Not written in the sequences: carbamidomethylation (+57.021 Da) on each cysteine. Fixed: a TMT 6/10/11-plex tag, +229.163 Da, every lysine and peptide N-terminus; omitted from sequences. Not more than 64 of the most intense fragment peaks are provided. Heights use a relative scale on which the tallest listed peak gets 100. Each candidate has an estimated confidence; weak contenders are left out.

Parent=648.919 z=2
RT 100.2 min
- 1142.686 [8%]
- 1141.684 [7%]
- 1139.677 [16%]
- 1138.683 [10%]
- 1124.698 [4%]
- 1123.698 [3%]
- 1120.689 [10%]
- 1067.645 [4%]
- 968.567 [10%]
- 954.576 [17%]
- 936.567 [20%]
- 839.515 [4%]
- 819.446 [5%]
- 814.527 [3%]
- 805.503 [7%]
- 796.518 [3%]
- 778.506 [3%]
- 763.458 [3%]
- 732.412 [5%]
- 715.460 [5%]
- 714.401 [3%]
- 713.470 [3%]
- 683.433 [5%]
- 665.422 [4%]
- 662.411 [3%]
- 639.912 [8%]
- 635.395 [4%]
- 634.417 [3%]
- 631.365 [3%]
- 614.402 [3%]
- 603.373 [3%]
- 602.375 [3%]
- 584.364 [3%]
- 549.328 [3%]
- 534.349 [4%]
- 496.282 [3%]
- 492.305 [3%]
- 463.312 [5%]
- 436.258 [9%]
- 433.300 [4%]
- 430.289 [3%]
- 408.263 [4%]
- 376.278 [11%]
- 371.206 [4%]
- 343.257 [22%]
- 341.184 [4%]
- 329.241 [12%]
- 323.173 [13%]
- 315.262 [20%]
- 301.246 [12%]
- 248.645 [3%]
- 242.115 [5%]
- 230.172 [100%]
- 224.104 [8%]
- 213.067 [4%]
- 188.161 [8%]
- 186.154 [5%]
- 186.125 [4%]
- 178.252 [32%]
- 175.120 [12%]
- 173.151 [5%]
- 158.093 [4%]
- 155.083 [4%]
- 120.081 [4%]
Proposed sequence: LP[+15.9949]QVLINVR
Confidence: likely, 65%
Other contenders: something else, long shot, 35%
Neutral mass: 1295.823 Da
Fragment assignments: whole tag at 230.172, b1 at 343.257, a1 at 315.262, y8 at 954.576, y1 at 175.120, precursor-H2O 2+ at 639.912, b4 at 683.433, y3-NH3 at 371.206, internal P[+15.9949]QV at 341.184, b4-H2O at 665.422, y1-NH3 at 158.093, b3 at 584.364, b5 at 796.518, y6 at 713.470, b5-H2O at 778.506, y5 at 614.402

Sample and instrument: Taxon: Desulfitobacterium hafniense DCB-2. Conditions of this sample: strain: DCB-2; material: cells; extract: OFF-Gel peptide fraction; fraction: 12. The peptides come from proteins digested with trypsin. Tandem mass spectra were obtained on Orbitrap Fusion Lumos by means of HCD fragmentation.